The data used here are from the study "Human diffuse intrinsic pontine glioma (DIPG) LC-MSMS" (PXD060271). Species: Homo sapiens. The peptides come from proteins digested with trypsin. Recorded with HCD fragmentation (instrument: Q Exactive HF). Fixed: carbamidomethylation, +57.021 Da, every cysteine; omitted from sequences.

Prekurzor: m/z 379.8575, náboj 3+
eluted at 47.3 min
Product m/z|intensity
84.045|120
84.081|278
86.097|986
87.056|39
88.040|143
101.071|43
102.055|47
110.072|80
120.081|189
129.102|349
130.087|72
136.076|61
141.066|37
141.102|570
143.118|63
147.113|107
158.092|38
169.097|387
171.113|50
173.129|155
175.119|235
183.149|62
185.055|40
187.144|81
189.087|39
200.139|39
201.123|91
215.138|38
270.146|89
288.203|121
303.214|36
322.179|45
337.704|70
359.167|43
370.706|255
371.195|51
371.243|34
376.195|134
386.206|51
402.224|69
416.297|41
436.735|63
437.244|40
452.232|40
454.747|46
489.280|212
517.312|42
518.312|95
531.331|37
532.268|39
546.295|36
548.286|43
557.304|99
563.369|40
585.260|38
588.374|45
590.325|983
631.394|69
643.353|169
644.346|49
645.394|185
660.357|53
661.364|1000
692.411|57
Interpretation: DNSEEFLKR (prob. 99%)
Chemical formula: C48H76N14O18 | Theoretical neutral mass: 1136.5462 Da | Protein match: Ataxin-2 (ATXN2, Q99700) | Position in protein: 429-437 | Neutral mass: 1136.551 Da | Residues whose order the peaks leave open: D1-N2, S3-E4
Peak labels: 84.045 imm. E-H2O | 84.081 imm. K-NH3 | 86.097 imm. L/I | 87.056 imm. N | 88.040 a1 | 102.055 imm. E | 120.081 imm. F | 158.092 y1-NH3 | 175.119 y1 | 200.139 y3-NH3(2+) | 303.214 y2 | 337.704 y5-H2O(2+) | 402.224 y6-H2O(2+) | 416.297 y3 | 454.747 y7(2+) | 563.369 y4 | 692.411 y5